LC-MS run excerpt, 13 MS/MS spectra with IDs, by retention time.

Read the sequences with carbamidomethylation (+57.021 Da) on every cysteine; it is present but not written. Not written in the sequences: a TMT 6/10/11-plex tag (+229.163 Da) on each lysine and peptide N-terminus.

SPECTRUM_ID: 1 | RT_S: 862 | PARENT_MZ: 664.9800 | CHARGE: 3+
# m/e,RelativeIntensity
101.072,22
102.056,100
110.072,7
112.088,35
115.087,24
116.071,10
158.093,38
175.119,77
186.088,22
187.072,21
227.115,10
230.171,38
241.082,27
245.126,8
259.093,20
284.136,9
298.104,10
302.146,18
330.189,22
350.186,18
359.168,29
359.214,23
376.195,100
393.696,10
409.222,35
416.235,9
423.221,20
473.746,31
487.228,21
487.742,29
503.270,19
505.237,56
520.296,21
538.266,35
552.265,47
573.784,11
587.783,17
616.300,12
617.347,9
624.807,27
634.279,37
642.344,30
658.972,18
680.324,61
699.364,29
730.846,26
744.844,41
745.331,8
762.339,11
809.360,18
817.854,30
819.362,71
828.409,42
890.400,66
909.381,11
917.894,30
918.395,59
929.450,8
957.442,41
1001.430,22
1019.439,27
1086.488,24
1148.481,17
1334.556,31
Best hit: EGSRGEEEAGQEEGGSR
Certainty: highly likely, 90%
Calculated monoisotopic mass: 1991.8983 Da | Cleavages seen: 13 of 16 | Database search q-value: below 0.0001 | Order not shown by the fragments: G5-E6, G14-S16
Ions assigned:
* 101.072 = immonium Q
* 102.056 = immonium E
* 112.088 = immonium R-17
* 158.093 = y1-17
* 175.119 = y1
* 186.088 = internal GQ
* 187.072 = internal GE
* 230.171 = tag ion
* 241.082 = internal EE-18
* 245.126 = y2-17
* 259.093 = internal EE
* 302.146 = y3-17
* 330.189 = b4^2
* 350.186 = b5-17^2
* 359.168 = y4-17
* 359.214 = b1
* 376.195 = y4
* 416.235 = b2
* 423.221 = b6^2
* 487.228 = y5-18
* 487.742 = b7^2
* 503.270 = b3
* 505.237 = y5
* 552.265 = b8^2
* 587.783 = b9^2
* 634.279 = y6
* 642.344 = b4-17
* 658.972 = precursor-18^3
* 680.324 = b11^2
* 699.364 = b5-17
* 744.844 = b12^2
* 762.339 = y7
* 809.360 = b13^2
* 817.854 = y16^2
* 819.362 = y8
* 828.409 = b6-17
* 890.400 = y9
* 957.442 = b7-17
* 1001.430 = y10-18
* 1019.439 = y10
* 1086.488 = b8-17
* 1148.481 = y11
* 1334.556 = y13

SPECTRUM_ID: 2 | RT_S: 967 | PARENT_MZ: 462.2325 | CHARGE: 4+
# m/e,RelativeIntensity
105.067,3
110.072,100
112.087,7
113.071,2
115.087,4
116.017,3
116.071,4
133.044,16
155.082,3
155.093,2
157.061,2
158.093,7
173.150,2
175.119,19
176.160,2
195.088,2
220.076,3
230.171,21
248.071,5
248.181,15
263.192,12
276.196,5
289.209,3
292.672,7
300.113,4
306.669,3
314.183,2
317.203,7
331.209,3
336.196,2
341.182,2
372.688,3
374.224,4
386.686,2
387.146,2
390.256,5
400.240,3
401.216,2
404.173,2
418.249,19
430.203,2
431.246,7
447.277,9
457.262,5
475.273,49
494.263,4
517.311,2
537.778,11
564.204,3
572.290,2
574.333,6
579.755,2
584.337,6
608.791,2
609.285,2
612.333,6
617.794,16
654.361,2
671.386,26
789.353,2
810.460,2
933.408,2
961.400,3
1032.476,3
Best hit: STGHCSCRPGVSGVR
Certainty: almost certain, 99%
Calculated monoisotopic mass: 1844.8937 Da | Cleavages seen: 11 of 14 | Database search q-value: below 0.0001 | Order not shown by the fragments: C7-R8, V11-S12, G13-V14
Ions assigned:
* 110.072 = immonium H
* 112.087 = immonium R-17
* 133.044 = immonium C(cam)
* 155.082 = internal PG
* 158.093 = y1-17
* 175.119 = y1
* 195.088 = internal GH
* 220.076 = internal CS-28
* 230.171 = tag ion
* 248.071 = internal CS
* 289.209 = a1
* 306.669 = b4^2
* 314.183 = y3-17
* 317.203 = b1
* 331.209 = y3
* 336.196 = y7^2
* 341.182 = internal PGVS
* 386.686 = b5^2
* 390.256 = a2
* 400.240 = b2-18
* 401.216 = y4-17
* 404.173 = internal SCR
* 418.249 = b2
* 430.203 = b6^2
* 447.277 = a3
* 457.262 = b3-18
* 475.273 = b3
* 494.263 = y9^2
* 517.311 = y5
* 537.778 = y10^2
* 564.204 = internal CSCR
* 574.333 = y6
* 579.755 = b8-17^2
* 584.337 = a4
* 608.791 = y11-18^2
* 609.285 = y11-17^2
* 612.333 = b4
* 617.794 = y11^2
* 654.361 = y7-17
* 671.386 = y7
* 810.460 = y8-17

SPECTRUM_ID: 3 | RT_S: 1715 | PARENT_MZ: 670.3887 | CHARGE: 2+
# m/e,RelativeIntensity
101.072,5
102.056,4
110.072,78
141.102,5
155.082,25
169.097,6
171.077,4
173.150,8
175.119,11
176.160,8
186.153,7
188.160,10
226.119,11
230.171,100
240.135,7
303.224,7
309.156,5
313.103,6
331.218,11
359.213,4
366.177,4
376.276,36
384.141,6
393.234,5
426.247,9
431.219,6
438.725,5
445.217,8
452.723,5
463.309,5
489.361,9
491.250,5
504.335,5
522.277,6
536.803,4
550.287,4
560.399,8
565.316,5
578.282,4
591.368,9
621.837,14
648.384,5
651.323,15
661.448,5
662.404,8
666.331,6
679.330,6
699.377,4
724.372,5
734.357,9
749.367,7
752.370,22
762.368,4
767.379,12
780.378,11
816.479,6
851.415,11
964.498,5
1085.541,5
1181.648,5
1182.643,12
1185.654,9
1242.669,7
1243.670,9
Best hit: TCSTTALK
Certainty: almost certain, 99%
Calculated monoisotopic mass: 1338.7583 Da | Cleavages seen: 7 of 7 | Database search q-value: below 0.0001 | Order not shown by the fragments: none
Ions assigned:
* 230.171 = tag ion
* 303.224 = a1
* 331.218 = b1
* 376.276 = y1
* 489.361 = y2
* 491.250 = b2
* 550.287 = a3
* 560.399 = y3
* 578.282 = b3
* 661.448 = y4
* 679.330 = b4
* 762.368 = b5-18
* 780.378 = b5
* 851.415 = b6
* 964.498 = b7

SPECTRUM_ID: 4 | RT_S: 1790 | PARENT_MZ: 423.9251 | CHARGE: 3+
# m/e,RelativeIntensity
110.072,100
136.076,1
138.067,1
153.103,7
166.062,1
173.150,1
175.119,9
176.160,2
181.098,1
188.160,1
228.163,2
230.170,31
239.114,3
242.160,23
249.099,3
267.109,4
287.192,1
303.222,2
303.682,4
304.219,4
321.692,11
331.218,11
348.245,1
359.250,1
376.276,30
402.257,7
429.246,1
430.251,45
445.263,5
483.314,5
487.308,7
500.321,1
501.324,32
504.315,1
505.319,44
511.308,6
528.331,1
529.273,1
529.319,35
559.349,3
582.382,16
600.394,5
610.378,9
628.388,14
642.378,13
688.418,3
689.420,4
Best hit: TVAYTEK
Certainty: highly likely, 90%
Calculated monoisotopic mass: 1268.7382 Da | Cleavages seen: 4 of 6 | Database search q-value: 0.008 | Order not shown by the fragments: V2-A3, Y4-T5
Ions assigned:
* 136.076 = immonium Y
* 230.170 = tag ion
* 303.222 = a1
* 331.218 = b1
* 359.250 = y1-17
* 376.276 = y1
* 483.314 = b3-18
* 487.308 = y2-18
* 501.324 = b3
* 505.319 = y2

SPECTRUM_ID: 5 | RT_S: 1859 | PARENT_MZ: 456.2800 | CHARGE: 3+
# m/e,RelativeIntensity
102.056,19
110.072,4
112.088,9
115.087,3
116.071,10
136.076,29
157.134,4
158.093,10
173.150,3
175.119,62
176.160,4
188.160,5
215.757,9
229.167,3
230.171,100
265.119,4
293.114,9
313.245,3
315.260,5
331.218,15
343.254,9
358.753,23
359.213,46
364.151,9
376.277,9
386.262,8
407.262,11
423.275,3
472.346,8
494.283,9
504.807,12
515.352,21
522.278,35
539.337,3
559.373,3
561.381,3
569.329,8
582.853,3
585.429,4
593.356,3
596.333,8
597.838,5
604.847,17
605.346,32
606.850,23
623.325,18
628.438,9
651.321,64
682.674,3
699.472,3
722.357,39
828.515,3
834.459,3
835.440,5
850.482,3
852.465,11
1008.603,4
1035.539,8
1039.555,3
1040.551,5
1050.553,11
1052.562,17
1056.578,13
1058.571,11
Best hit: EYEALKR
Certainty: highly likely, 90%
Calculated monoisotopic mass: 1365.8022 Da | Cleavages seen: 6 of 6 | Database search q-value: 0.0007 | Order not shown by the fragments: none
Ions assigned:
* 102.056 = immonium E
* 112.088 = immonium R-17
* 136.076 = immonium Y
* 158.093 = y1-17
* 175.119 = y1
* 230.171 = tag ion
* 265.119 = internal YE-28
* 293.114 = internal YE
* 331.218 = a1
* 358.753 = y4^2
* 359.213 = b1
* 364.151 = internal YEA
* 423.275 = y5^2
* 494.283 = a2
* 504.807 = y6^2
* 515.352 = y2-17
* 522.278 = b2
* 623.325 = a3
* 628.438 = y3-17
* 651.321 = b3
* 699.472 = y4-17
* 722.357 = b4
* 828.515 = y5-17
* 835.440 = b5
* 1008.603 = y6

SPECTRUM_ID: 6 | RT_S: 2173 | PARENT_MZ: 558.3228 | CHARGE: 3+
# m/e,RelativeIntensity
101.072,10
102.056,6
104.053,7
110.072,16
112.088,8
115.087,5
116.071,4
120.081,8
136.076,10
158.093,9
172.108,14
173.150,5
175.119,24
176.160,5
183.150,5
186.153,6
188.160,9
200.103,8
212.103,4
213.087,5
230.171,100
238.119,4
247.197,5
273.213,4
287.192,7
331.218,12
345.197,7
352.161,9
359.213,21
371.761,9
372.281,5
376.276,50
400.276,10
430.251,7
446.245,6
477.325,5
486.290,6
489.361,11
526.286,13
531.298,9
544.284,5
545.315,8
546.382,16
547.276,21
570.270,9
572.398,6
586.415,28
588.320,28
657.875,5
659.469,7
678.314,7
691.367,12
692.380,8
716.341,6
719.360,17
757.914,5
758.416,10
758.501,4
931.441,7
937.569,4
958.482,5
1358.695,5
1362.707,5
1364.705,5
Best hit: EATGMPDRPIK
Certainty: almost certain, 99%
Calculated monoisotopic mass: 1671.9384 Da | Cleavages seen: 9 of 10 | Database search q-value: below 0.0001 | Order not shown by the fragments: P6-D7
Ions assigned:
* 102.056 = immonium E
* 104.053 = immonium M
* 112.088 = immonium R-17
* 230.171 = tag ion
* 331.218 = a1
* 359.213 = b1
* 371.761 = y4^2
* 376.276 = y1
* 430.251 = b2
* 489.361 = y2
* 531.298 = b3
* 586.415 = y3
* 588.320 = b4
* 657.875 = y10^2
* 691.367 = a5
* 719.360 = b5
* 931.441 = b7
* 937.569 = y6-17

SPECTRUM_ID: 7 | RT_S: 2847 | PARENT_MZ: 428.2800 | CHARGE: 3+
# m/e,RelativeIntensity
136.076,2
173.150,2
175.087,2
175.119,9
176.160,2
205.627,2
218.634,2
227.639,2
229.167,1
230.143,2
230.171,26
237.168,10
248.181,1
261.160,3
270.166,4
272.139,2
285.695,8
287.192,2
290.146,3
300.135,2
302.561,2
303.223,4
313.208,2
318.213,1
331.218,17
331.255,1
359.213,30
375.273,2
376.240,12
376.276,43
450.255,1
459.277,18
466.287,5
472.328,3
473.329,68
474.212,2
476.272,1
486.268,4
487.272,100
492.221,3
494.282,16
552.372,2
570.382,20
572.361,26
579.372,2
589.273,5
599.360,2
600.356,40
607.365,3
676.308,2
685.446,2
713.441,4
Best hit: EQLLPPK
Certainty: almost certain, 99%
Calculated monoisotopic mass: 1281.8062 Da | Cleavages seen: 6 of 6 | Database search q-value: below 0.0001 | Order not shown by the fragments: none
Ions assigned:
* 230.171 = tag ion
* 237.168 = y2^2
* 285.695 = y3^2
* 331.218 = a1
* 359.213 = b1
* 376.276 = y1
* 459.277 = a2
* 473.329 = y2
* 487.272 = b2
* 552.372 = y3-18
* 570.382 = y3
* 572.361 = a3
* 600.356 = b3
* 685.446 = a4
* 713.441 = b4

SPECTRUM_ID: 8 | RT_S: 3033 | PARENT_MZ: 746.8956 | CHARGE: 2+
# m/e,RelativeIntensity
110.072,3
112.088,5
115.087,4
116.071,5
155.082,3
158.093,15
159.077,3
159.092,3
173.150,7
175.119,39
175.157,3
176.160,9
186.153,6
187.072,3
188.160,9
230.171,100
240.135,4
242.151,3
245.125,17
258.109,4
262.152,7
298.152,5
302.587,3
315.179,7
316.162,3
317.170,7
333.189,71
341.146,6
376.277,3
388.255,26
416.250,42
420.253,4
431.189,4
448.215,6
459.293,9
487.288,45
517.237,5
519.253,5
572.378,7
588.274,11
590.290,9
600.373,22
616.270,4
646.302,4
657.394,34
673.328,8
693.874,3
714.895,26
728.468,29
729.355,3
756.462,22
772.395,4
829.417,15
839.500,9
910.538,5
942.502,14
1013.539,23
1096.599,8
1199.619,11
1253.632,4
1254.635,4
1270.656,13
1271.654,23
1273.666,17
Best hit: WALGVM[+15.9949]AADASR
Certainty: almost certain, 99%
Calculated monoisotopic mass: 1491.7707 Da | Cleavages seen: 11 of 11 | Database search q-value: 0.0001 | Order not shown by the fragments: none
Ions assigned:
* 112.088 = immonium R-17
* 158.093 = y1-17
* 159.077 = internal AS
* 159.092 = immonium W
* 175.119 = y1
* 187.072 = internal AD
* 230.171 = tag ion
* 242.151 = internal ALG
* 245.125 = y2-17
* 258.109 = internal AAD
* 262.152 = y2
* 315.179 = y3-18
* 316.162 = y3-17
* 333.189 = y3
* 388.255 = a1
* 416.250 = b1
* 431.189 = y4-17
* 448.215 = y4
* 459.293 = a2
* 487.288 = b2
* 519.253 = y5
* 572.378 = a3
* 590.290 = y6
* 600.373 = b3
* 657.394 = b4
* 673.328 = y7-64
* 714.895 = precursor-64^2
* 728.468 = a5
* 756.462 = b5
* 772.395 = y8-64
* 829.417 = y9-64
* 839.500 = b6-64
* 910.538 = b7-64
* 942.502 = y10-64
* 1013.539 = y11-64
* 1096.599 = b9-64

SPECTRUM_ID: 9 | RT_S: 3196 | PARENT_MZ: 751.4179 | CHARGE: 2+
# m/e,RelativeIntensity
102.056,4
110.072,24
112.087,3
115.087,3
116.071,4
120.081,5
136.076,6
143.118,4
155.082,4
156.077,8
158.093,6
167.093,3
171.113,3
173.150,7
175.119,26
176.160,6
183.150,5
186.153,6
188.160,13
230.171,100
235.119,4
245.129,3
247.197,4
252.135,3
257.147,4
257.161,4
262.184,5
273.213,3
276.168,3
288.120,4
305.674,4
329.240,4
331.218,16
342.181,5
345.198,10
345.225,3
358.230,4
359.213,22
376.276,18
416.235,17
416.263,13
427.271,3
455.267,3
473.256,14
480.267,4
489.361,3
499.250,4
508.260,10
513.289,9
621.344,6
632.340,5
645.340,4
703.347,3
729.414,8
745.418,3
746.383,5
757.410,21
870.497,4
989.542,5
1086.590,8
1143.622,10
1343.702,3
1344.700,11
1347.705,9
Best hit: EGPPFISEAAVR
Certainty: almost certain, 99%
Calculated monoisotopic mass: 1500.8139 Da | Cleavages seen: 8 of 11 | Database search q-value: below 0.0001 | Order not shown by the fragments: P4-F5, S7-E8, A10-V11
Ions assigned:
* 102.056 = immonium E
* 112.087 = immonium R-17
* 120.081 = immonium F
* 158.093 = y1-17
* 175.119 = y1
* 230.171 = tag ion
* 252.135 = internal GPP
* 257.161 = y2-17
* 288.120 = internal SEA
* 331.218 = a1
* 342.181 = internal PPF
* 345.225 = y3
* 359.213 = b1
* 416.235 = b2
* 416.263 = y4
* 455.267 = internal PPFI
* 513.289 = b3
* 632.340 = y6
* 729.414 = a5
* 745.418 = y7
* 757.410 = b5
* 870.497 = b6
* 989.542 = y9
* 1086.590 = y10
* 1143.622 = y11

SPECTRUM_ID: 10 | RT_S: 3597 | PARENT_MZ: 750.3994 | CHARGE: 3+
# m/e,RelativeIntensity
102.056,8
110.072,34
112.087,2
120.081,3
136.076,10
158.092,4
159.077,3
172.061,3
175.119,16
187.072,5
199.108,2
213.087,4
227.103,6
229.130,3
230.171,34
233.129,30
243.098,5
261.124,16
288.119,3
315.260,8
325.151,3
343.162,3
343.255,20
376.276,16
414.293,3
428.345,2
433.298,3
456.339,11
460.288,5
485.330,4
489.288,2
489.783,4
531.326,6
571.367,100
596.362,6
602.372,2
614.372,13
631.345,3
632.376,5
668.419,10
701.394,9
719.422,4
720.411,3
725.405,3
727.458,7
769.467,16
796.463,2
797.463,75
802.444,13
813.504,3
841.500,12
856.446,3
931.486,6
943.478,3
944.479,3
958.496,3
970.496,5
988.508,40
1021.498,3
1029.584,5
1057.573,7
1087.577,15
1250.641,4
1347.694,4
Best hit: LAAELNHAQESMEGYK
Certainty: almost certain, 99%
Calculated monoisotopic mass: 2248.1564 Da | Cleavages seen: 12 of 15 | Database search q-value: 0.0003 | Order not shown by the fragments: A8-E10, G14-Y15
Ions assigned:
* 102.056 = immonium E
* 110.072 = immonium H
* 136.076 = immonium Y
* 230.171 = tag ion
* 315.260 = a1
* 343.255 = b1
* 376.276 = y1
* 414.293 = b2
* 485.330 = b3
* 489.783 = b7^2
* 596.362 = y3
* 614.372 = b4
* 725.405 = y4
* 727.458 = b5
* 813.504 = a6
* 841.500 = b6
* 856.446 = y5
* 943.478 = y6

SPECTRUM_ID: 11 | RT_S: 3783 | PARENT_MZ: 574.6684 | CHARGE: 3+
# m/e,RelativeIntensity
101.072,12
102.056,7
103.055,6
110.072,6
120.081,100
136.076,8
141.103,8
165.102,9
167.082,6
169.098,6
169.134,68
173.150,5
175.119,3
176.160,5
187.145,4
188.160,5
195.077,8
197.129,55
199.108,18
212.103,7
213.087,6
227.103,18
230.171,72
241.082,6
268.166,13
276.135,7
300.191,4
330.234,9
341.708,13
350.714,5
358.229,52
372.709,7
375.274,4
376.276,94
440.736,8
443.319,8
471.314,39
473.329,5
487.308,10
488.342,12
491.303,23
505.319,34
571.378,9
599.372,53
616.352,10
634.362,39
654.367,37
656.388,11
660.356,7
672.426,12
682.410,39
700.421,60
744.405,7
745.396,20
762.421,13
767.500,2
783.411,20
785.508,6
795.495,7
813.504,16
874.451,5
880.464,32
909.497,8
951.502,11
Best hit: QLQTLFQEEK
Certainty: almost certain, 99%
Calculated monoisotopic mass: 1720.9765 Da | Cleavages seen: 9 of 9 | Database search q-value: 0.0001 | Order not shown by the fragments: none
Ions assigned:
* 101.072 = immonium Q
* 102.056 = immonium E
* 120.081 = immonium F
* 230.171 = tag ion
* 276.135 = internal FQ
* 330.234 = a1
* 358.229 = b1
* 372.709 = y4-18^2
* 376.276 = y1
* 443.319 = a2
* 471.314 = b2
* 487.308 = y2-18
* 505.319 = y2
* 571.378 = a3
* 599.372 = b3
* 616.352 = y3-18
* 634.362 = y3
* 672.426 = a4
* 682.410 = b4-18
* 700.421 = b4
* 744.405 = y4-18
* 745.396 = y4-17
* 762.421 = y4
* 785.508 = a5
* 795.495 = b5-18
* 813.504 = b5
* 909.497 = y5

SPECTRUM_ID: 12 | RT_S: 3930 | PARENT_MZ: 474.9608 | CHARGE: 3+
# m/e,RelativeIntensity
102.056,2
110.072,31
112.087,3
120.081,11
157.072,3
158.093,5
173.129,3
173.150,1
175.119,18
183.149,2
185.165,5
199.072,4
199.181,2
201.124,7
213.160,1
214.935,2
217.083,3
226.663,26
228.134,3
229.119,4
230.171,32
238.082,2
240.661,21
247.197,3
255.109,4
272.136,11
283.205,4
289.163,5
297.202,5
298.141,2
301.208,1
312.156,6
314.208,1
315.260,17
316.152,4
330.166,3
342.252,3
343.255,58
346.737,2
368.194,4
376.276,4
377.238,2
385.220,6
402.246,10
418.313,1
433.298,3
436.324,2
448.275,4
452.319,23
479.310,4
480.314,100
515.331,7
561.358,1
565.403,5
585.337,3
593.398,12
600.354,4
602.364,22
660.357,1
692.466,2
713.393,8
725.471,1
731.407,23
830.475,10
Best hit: LHLVESLLNR
Certainty: almost certain, 99%
Calculated monoisotopic mass: 1421.8557 Da | Cleavages seen: 9 of 9 | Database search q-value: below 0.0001 | Order not shown by the fragments: none
Ions assigned:
* 102.056 = immonium E
* 110.072 = immonium H
* 112.087 = immonium R-17
* 158.093 = y1-17
* 173.129 = internal SL-28
* 175.119 = y1
* 185.165 = internal LV-28
* 199.072 = internal ES-18
* 201.124 = internal SL
* 213.160 = internal LV
* 217.083 = internal ES
* 228.134 = internal LN
* 229.119 = internal VE
* 230.171 = tag ion
* 240.661 = b2^2
* 272.136 = y2-17
* 289.163 = y2
* 297.202 = b3^2
* 298.141 = internal VES-18
* 312.156 = internal ESL-18
* 314.208 = internal SLL
* 315.260 = a1
* 316.152 = internal VES
* 330.166 = internal ESL
* 343.255 = b1
* 346.737 = b4^2
* 385.220 = y3-17
* 402.246 = y3
* 452.319 = a2
* 480.314 = b2
* 515.331 = y4
* 565.403 = a3
* 585.337 = y5-17
* 593.398 = b3
* 602.364 = y5
* 692.466 = b4
* 713.393 = y6-18
* 731.407 = y6
* 830.475 = y7

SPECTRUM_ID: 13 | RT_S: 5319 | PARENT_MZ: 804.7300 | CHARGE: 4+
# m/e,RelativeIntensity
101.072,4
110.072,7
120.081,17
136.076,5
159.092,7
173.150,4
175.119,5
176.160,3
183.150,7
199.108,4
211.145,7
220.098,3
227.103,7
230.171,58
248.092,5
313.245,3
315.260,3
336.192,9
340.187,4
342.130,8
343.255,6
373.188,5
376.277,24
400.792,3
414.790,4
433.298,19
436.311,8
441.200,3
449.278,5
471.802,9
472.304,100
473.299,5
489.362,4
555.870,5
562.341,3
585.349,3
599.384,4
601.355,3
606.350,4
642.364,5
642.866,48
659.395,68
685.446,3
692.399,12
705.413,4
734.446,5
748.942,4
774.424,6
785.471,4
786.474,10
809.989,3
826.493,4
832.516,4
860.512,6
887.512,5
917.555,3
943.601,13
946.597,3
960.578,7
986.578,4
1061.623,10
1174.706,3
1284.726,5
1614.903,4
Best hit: LKGADPEDVITGAFKVLDPEGK
Certainty: almost certain, 99%
Calculated monoisotopic mass: 3214.8625 Da | Cleavages seen: 15 of 21 | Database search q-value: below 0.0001 | Order not shown by the fragments: K2-A4, P6-E7, G12-K15
Ions assigned:
* 120.081 = immonium F
* 199.108 = internal PE-28
* 227.103 = internal PE
* 230.171 = tag ion
* 315.260 = a1
* 342.130 = internal DPE
* 343.255 = b1
* 376.277 = y1
* 414.790 = b4^2
* 433.298 = y2
* 441.200 = internal PEDV
* 472.304 = b5^2
* 562.341 = y3
* 585.349 = b7^2
* 601.355 = internal KGAD
* 642.364 = y4-17
* 642.866 = b8^2
* 659.395 = y4
* 685.446 = internal KVLD
* 692.399 = b9^2
* 748.942 = b10^2
* 774.424 = y5
* 809.989 = y11^2
* 860.512 = y12^2
* 887.512 = y6
* 943.601 = b5
* 986.578 = y7
* 1284.726 = b8

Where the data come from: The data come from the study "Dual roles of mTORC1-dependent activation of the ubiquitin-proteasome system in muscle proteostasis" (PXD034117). Origin (species): Mus musculus. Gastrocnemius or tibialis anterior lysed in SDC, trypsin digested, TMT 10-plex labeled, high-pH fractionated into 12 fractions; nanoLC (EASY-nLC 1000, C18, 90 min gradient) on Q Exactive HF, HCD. Protease: trypsin. Acquired on Q Exactive HF.